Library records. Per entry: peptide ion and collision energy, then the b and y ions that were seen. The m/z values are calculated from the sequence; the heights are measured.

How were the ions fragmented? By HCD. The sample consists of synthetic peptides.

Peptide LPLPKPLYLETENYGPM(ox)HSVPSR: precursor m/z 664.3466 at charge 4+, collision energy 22
BEGIN PEAKS
211.144 ... 47 b2
324.228 ... 29 b3
341.685 ... 4 y6++
359.204 ... 13 y3
461.792 ... 24 b8++
463.729 ... 15 y8++
492.240 ... 40 y9++
497.561 ... 18 y13+++
518.334 ... 34 b9++
540.575 ... 5 y14+++
573.772 ... 21 y10++
578.270 ... 15 y15+++
582.855 ... 50 b10++
630.793 ... 57 y11++
633.379 ... 25 b11++
695.314 ... 39 y12++
697.900 ... 17 b12++
702.670 ... 6 y18+++
745.369 ... 8 y19+++
745.838 ... 100 y13++
754.922 ... 10 b13++
759.513 ... 5 b7
766.061 ... 11 b20+++
777.719 ... 74 y20+++
810.360 ... 57 y14++
815.414 ... 43 y21+++
836.453 ... 9 b14++
847.765 ... 31 y22+++
866.902 ... 17 y15++
1053.502 ... 6 y18++
1164.703 ... 7 b10
END PEAKS

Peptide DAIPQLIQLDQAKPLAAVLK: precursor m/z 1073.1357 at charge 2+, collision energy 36
BEGIN PEAKS
147.113 ... 25 y1
187.071 ... 28 b2
260.197 ... 33 y2
300.155 ... 17 b3
359.265 ... 19 y3
397.208 ... 4 b4
430.302 ... 19 y4
501.340 ... 17 y5
525.267 ... 16 b5
577.351 ... 1 y11++
614.424 ... 3 y6
633.893 ... 1 y12++
638.351 ... 18 b6
697.922 ... 1 y13++
711.476 ... 100 y7
751.435 ... 4 b7
754.464 ... 3 y14++
766.428 ... 6 b14++
811.006 ... 2 y15++
839.571 ... 20 y8
879.493 ... 3 b8
910.608 ... 11 y9
923.562 ... 6 y17++
992.578 ... 2 b9
1038.667 ... 12 y10
1153.694 ... 18 y11
1266.778 ... 16 y12
1394.837 ... 13 y13
1507.921 ... 11 y14
1621.005 ... 4 y15
END PEAKS

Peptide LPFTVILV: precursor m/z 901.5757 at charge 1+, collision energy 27
BEGIN PEAKS
459.260 ... 30 b4
558.329 ... 100 b5
671.413 ... 86 b6
784.497 ... 26 b7
788.492 ... 12 y7
END PEAKS

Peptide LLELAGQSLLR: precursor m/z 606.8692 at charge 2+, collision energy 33
BEGIN PEAKS
175.119 ... 16 y1
227.175 ... 72 b2
288.203 ... 6 y2
356.218 ... 52 b3
372.722 ... 1 y7++
401.287 ... 4 y3
429.264 ... 3 y8++
469.302 ... 5 b4
488.319 ... 19 y4
540.339 ... 2 b5
597.361 ... 4 b6
616.378 ... 10 y5
673.399 ... 91 y6
744.436 ... 100 y7
857.520 ... 65 y8
986.563 ... 90 y9
1099.647 ... 9 y10
END PEAKS

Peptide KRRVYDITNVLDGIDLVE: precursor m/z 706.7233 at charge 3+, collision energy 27
BEGIN PEAKS
148.060 ... 38 y1
247.129 ... 18 y2
573.823 ... 2 b9++
588.324 ... 2 y5
623.357 ... 9 b10++
679.899 ... 26 b11++
737.412 ... 15 b12++
765.923 ... 10 b13++
818.463 ... 2 b6
822.465 ... 8 b14++
879.979 ... 100 b15++
936.521 ... 69 b16++
986.055 ... 19 b17++
END PEAKS

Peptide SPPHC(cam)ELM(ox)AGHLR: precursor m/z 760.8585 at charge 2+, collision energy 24
BEGIN PEAKS
175.119 ... 27 y1
185.092 ... 17 b2
419.204 ... 13 b4
620.290 ... 14 y10++
668.816 ... 100 y11++
717.342 ... 37 y12++
942.483 ... 13 y8
1102.513 ... 18 y9
1336.625 ... 39 y11
1346.598 ... 14 b12
END PEAKS

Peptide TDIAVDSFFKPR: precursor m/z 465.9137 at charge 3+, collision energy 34
BEGIN PEAKS
175.119 ... 32 y1
217.082 ... 79 b2
272.172 ... 38 y2
330.166 ... 12 b3
347.705 ... 9 y5++
391.221 ... 32 y6++
400.267 ... 26 y3
401.203 ... 5 b4
448.735 ... 43 y7++
498.269 ... 51 y8++
533.788 ... 69 y9++
547.335 ... 54 y4
590.330 ... 20 y10++
647.843 ... 5 y11++
694.404 ... 29 y5
781.436 ... 49 y6
896.462 ... 100 y7
995.531 ... 31 y8
1066.568 ... 14 y9
END PEAKS

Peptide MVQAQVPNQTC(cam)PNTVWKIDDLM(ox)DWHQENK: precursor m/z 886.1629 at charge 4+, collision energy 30
BEGIN PEAKS
147.113 ... 8 y1
231.116 ... 14 b2
261.156 ... 16 y2
328.162 ... 44 y5++
359.175 ... 71 b3
430.212 ... 40 b4
518.257 ... 32 y4
558.270 ... 40 b5
655.316 ... 29 y5
657.339 ... 38 b6
754.392 ... 9 b7
762.360 ... 15 y18+++
780.343 ... 11 y12++
841.395 ... 36 y6
844.391 ... 12 y13++
937.431 ... 9 y14++
956.422 ... 45 y7
962.438 ... 100 y23+++
995.460 ... 14 y24+++
1037.489 ... 10 y16++
1143.036 ... 55 y18++
1223.052 ... 12 y19++
1273.576 ... 23 y20++
1331.568 ... 12 y10
1443.153 ... 15 y23++
END PEAKS

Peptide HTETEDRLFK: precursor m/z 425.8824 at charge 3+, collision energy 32
BEGIN PEAKS
147.113 ... 100 y1
204.136 ... 16 y3++
239.114 ... 65 b2
282.187 ... 19 y4++
294.181 ... 21 y2
339.700 ... 52 y5++
368.156 ... 9 b3
404.222 ... 43 y6++
435.191 ... 87 b7++
454.745 ... 20 y7++
469.204 ... 9 b4
491.733 ... 50 b8++
519.267 ... 27 y8++
565.267 ... 74 b9++
569.791 ... 48 y9++
678.393 ... 16 y5
807.436 ... 21 y6
908.484 ... 28 y7
END PEAKS

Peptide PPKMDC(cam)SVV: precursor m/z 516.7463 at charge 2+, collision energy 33
BEGIN PEAKS
118.086 ... 59 y1
195.113 ... 7 b2
217.155 ... 29 y2
285.141 ... 10 b5++
323.208 ... 35 b3
365.157 ... 7 b6++
408.673 ... 22 b7++
454.248 ... 11 b4
458.207 ... 4 b8++
569.275 ... 60 b5
729.306 ... 19 b6
816.338 ... 100 b7
838.380 ... 2 y7
915.406 ... 31 b8
935.432 ... 13 y8
END PEAKS

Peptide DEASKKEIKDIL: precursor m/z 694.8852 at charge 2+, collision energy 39
BEGIN PEAKS
132.102 ... 6 y1
245.077 ... 100 b2
245.186 ... 10 y2
316.114 ... 27 b3
403.146 ... 10 b4
488.308 ... 9 y4
493.816 ... 2 y8++
515.282 ... 11 b9++
531.241 ... 2 b5
572.796 ... 10 b10++
601.392 ... 2 y5
629.338 ... 5 b11++
659.336 ... 11 b6
788.378 ... 20 b7
858.529 ... 5 y7
901.463 ... 15 b8
986.624 ... 2 y8
1029.557 ... 2 b9
1144.584 ... 4 b10
END PEAKS

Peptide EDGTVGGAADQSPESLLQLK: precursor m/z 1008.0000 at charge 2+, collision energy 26
BEGIN PEAKS
147.113 ... 4 y1
260.197 ... 16 y2
388.255 ... 16 y3
403.146 ... 12 b4
501.340 ... 20 y4
502.214 ... 10 b5
806.931 ... 11 y16++
927.551 ... 58 y8
1001.417 ... 9 b11
1014.583 ... 32 y9
1257.668 ... 45 y11
1328.706 ... 61 y12
1399.743 ... 16 y13
1456.764 ... 37 y14
1513.786 ... 100 y15
1612.854 ... 12 y16
END PEAKS

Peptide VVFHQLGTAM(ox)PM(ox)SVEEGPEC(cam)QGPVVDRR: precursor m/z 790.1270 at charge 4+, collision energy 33
BEGIN PEAKS
166.114 ... 30 y2++
175.119 ... 27 y1
199.144 ... 14 b2
331.220 ... 44 y2
441.745 ... 6 b8++
477.264 ... 9 b9++
483.271 ... 12 b4
543.777 ... 16 y9++
550.781 ... 7 b10++
608.299 ... 5 y10++
611.330 ... 31 b5
656.825 ... 16 y11++
685.336 ... 66 y12++
686.651 ... 77 y18+++
716.342 ... 8 b13++
724.414 ... 25 b6
749.857 ... 47 y13++
814.378 ... 69 y14++
863.912 ... 39 y15++
882.483 ... 18 b8
907.429 ... 100 y16++
953.520 ... 33 b9
980.946 ... 14 y17++
1029.473 ... 78 y18++
1100.556 ... 46 b10
END PEAKS

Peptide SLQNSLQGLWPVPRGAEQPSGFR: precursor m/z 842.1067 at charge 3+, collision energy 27
BEGIN PEAKS
175.119 ... 2 y1
201.123 ... 13 b2
329.182 ... 12 b3
443.225 ... 10 b4
530.257 ... 8 b5
563.294 ... 3 y5
601.307 ... 35 y11++
643.341 ... 6 b6
650.841 ... 3 y12++
691.352 ... 7 y6
699.368 ... 83 y13++
771.400 ... 5 b7
792.408 ... 81 y14++
828.421 ... 5 b8
848.950 ... 16 y15++
877.460 ... 100 y16++
941.490 ... 79 y17++
941.505 ... 79 b9
981.513 ... 5 b18++
998.032 ... 44 y18++
1041.548 ... 39 y19++
1098.569 ... 61 y20++
1104.554 ... 3 y10
1127.584 ... 5 b10
1162.598 ... 17 y21++
END PEAKS